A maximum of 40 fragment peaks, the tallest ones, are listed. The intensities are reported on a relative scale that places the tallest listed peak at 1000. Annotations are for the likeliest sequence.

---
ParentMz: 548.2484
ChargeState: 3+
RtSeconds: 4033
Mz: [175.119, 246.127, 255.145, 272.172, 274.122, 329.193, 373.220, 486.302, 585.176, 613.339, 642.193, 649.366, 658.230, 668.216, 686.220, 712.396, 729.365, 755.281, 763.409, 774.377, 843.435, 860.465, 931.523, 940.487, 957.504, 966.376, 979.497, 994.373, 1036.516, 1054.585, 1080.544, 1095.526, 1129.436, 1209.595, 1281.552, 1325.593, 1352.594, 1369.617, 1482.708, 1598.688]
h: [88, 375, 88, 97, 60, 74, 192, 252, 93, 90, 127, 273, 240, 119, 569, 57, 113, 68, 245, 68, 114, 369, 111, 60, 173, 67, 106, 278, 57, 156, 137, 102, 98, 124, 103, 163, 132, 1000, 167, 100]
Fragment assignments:
- y1, 175.119
- y2, 272.172
- y3, 373.220
- y4, 486.302
- y5, 649.366
- y6, 763.409
- y7, 860.465
- y10, 1209.595
- y11, 1369.617
- y12, 1482.708
- b2, 274.122
- b4, 585.176
- b5, 686.220
- b8, 994.373
- y2-NH3, 255.145
- y7-NH3, 843.435
- y8-NH3, 940.487
- y11-NH3, 1352.594
- b5-H2O, 668.216
- a2, 246.127
- a5, 658.230
- a8, 966.376
First choice: C[+57.0215]LC[+57.0215]ETPPNYLTPR and a sodium ion in place of a proton (+21.982 Da), position not fixed by the fragments - strong, 90%
Source protein: Cytosol aminopeptidase (g.23098, A0A1B6G7K8); Position in protein: 192-204; Measured neutral mass: 1641.723 Da

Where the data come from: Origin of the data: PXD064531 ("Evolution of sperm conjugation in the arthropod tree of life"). Recorded for this sample: organism: Cuerna striata; material: spermatostyles (pooled from several males); extract: SDS-PAGE gel slice, in-gel tryptic digest; fraction: gel slice 2. Digested with trypsin. Mass spectrometer used: Orbitrap Fusion Lumos.